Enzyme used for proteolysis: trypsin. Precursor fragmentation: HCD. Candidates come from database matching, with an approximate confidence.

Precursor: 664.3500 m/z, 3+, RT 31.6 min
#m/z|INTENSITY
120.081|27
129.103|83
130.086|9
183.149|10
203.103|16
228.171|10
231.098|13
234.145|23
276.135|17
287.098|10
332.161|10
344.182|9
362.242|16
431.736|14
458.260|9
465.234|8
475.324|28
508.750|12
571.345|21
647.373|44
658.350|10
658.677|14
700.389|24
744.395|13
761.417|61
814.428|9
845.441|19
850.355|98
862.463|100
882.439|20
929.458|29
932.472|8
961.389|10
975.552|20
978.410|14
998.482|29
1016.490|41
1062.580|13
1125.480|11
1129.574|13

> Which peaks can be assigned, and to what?
129.103 is y1-H2O, 130.086 is y1-NH3, 203.103 is TE-CO internal, 228.171 is b2, 231.098 is TE internal, 234.145 is y2, 287.098 is NGD internal, 344.182 is TEL internal, 362.242 is y3, 431.736 is y8 2+, 458.260 is b4, 465.234 is b8 2+, 475.324 is y4, 508.750 is b9 2+, 571.345 is b5, 647.373 is y6, 658.350 is prec-H2O 3+, 658.677 is prec-NH3 3+, 700.389 is b6, 744.395 is y7-NH3, 761.417 is y7, 814.428 is b7, 845.441 is y8-NH3, 862.463 is y8, 882.439 is y16 2+, 929.458 is b8, 975.552 is y9, 998.482 is b9-H2O, 1016.490 is b9, 1062.580 is y10, 1129.574 is b10

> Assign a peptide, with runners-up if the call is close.
KVTELENDSLTNGDLKSK 99%

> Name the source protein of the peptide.
Rab11 family-interacting protein 4 (RAB11FIP4, Q86YS3), residues 350 to 367.

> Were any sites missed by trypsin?
2, namely after K1 and K16.

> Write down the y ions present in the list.
y2, y3, y4, y6, y7, y8, y9, y10 and y16.

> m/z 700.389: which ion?
The m/z 700.389 peak is b6, meaning the first 6 residues (KVTELE), charge 1+.